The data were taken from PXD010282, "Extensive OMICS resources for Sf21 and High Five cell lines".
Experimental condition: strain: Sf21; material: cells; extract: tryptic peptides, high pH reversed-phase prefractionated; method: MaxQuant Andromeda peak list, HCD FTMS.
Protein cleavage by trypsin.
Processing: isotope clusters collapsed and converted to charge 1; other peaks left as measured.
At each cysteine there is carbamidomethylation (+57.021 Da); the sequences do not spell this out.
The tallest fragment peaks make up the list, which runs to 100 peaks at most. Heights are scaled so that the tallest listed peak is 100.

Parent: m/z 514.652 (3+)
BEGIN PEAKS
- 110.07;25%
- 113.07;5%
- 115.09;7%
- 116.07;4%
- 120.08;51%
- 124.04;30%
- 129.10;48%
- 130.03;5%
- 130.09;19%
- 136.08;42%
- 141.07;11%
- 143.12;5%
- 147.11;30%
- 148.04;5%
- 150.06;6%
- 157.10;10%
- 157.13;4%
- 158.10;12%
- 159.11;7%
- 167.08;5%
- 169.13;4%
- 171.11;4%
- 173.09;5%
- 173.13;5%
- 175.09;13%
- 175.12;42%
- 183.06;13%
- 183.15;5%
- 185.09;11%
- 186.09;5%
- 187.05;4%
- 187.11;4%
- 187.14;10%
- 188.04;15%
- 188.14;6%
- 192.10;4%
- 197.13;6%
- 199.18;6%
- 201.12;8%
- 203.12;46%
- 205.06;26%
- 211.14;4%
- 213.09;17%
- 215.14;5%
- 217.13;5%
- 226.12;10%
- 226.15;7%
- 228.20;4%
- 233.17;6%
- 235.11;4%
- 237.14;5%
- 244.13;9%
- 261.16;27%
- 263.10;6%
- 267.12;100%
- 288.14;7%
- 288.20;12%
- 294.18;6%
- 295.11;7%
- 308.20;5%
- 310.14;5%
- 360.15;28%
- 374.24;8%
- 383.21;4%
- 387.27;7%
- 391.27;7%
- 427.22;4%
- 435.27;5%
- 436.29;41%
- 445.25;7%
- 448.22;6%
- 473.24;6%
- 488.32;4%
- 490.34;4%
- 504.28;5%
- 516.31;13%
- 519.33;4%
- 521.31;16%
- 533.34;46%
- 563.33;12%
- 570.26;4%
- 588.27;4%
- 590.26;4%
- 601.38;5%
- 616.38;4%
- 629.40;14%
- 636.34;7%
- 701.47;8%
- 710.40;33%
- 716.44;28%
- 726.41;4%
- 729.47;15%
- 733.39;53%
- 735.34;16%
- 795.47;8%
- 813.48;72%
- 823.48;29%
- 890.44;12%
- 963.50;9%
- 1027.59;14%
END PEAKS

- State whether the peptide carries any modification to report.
  The answer is no.

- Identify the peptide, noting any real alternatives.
  KPPLPPVPSIEVLR 99%

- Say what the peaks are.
  y1 = 175.12; b2 = 226.15; y2 = 288.20; int PPV = 294.18; int PPL = 308.20; y3 = 387.27; b4 = 436.29; y4 = 516.31; b5 = 533.34; y5 = 629.40; a7 = 701.47; y6 = 716.44; b7 = 729.47; y7-H2O = 795.47; y7 = 813.48

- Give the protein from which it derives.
  SFRICE_023212 (SFRICE_023212, A0A2H1WEK9, Spodoptera frugiperda), residues 1238 to 1251 (shared; other genes: 2).